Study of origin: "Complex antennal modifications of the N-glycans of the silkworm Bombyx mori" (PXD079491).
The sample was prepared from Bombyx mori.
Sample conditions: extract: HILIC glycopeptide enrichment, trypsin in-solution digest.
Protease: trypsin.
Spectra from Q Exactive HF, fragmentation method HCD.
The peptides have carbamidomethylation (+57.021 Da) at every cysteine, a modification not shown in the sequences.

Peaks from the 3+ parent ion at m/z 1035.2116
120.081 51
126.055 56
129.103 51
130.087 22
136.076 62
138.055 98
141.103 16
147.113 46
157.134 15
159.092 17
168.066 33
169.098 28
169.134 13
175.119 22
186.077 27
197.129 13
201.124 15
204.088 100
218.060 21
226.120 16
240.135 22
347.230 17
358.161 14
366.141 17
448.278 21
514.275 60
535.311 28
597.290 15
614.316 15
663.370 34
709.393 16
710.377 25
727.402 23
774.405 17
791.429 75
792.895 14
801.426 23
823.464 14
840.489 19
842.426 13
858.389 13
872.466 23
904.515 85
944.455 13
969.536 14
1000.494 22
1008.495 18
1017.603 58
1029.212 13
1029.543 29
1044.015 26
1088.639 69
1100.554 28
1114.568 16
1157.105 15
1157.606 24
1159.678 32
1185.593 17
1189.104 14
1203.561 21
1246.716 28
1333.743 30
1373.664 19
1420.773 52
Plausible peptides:
1. QKDELIIEGNSLEDVSSSAALIQQSTTVK - 0.99
Modifications: none; Chemical formula: C131H223N35O51; Intensity explained: 56%; Stretches of unproven order: Q1-L5, G9-D14, T27-V28
Annotation:
y8+ 904.515
y7+ 791.429
y10+ 1088.639
y9+ 1017.603
y14+ 1420.773
y1-H2O+ 129.103
y1+ 147.113
y6+ 663.370
y11+ 1159.678
y13+ 1333.743
prec-NH3+++ 1029.543
b21++ 1100.554
y5+ 535.311
y12+ 1246.716
b20++ 1044.015
b6-NH3+ 710.377
b22++ isotope 1157.606
b6+ 727.402
b2-NH3+ 240.135
y1-NH3+ 130.087
y4+ 448.278
b7+ 840.489
b19++ 1008.495
y3+ 347.230
y7-NH3+ 774.405
b6-H2O+ 709.393
internal SL 201.124
b5+ 614.316
b22++ 1157.105
b5-NH3+ 597.290
y23++ 1189.104
b7-NH3+ 823.464
internal DEL 358.161
b8+ 969.536
b14++ 792.895
prec-H2O+++ 1029.212
b15++ 842.426